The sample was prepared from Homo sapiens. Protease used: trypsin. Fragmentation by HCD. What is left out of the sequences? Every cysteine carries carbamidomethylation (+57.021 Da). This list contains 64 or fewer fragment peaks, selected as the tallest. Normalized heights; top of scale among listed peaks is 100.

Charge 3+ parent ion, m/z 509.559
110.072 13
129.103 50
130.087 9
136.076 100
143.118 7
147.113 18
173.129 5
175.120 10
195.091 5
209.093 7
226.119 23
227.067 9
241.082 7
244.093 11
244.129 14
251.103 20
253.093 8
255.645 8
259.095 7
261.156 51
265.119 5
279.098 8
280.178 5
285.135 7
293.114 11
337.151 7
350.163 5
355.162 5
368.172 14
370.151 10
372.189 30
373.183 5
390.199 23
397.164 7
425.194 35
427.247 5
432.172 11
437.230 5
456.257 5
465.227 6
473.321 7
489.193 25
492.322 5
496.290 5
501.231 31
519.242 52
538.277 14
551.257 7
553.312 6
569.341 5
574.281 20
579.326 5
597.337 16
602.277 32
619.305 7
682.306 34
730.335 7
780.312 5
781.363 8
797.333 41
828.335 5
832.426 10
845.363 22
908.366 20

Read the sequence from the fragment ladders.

In neutral form, the 3+ precursor at m/z 509.559 has a mass of 1525.655 Da.

Here is the y series, read from the C-terminus and starting from water plus a proton (19.018):
y1 147.113: +128.095 = K
y2 261.156: +114.043 = N
y3 390.199: +129.043 = E
y4 519.242: +129.043 = E
y5 682.306: +163.064 = Y
y6 797.333: +115.027 = D
Mass difference, last y ion to MH+: 729.33 = an unassigned stretch

Stepping through the b ions from the N-terminus, beginning from a proton (1.007):
b(n) 432.172: +431.165 = an unassigned stretch
b(n) 489.193: +57.021 = G
b(n) 602.277: +113.084 = L/I
b(n) 730.335: +128.058 = Q
b(n) 845.363: +115.028 = D

Putting the steps together: [431.165 Da]GLQDYEENK. This is not a full sequence. L = Leu or Ile.

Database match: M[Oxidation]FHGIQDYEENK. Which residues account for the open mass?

431.165 Da is M[Oxidation]FH, whose residues add up to 431.163.
Peptide mass: 1525.651 Da (calculated).

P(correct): 0.99
Marked peaks: immonium Y = 136.076, y4 = 519.242, y2 = 261.156, y1-H2O = 129.103, y6 = 797.333, b4-CH4SO = 425.194, y5 = 682.306, b5 = 602.277, y4-H2O = 501.231, y3-H2O = 372.189, b4 = 489.193, y3 = 390.199, b7 = 845.363, int. DY-CO = 251.103, a5 = 574.281, y7-NH3 = 908.366, y1 = 147.113, b5-CH4SO = 538.277, y2-NH3 = 244.129, b3-CH4SO = 368.172, immonium H = 110.072, int. YE = 293.114, b3 = 432.172, int. QD = 244.093, y1-NH3 = 130.087, b7-CH4SO = 781.363, int. DY = 279.098, int. FH = 285.135, int. EE = 259.095, int. EE-H2O = 241.082, b6 = 730.335, int. YE-CO = 265.119, y6-NH3 = 780.312, b7-NH3 = 828.335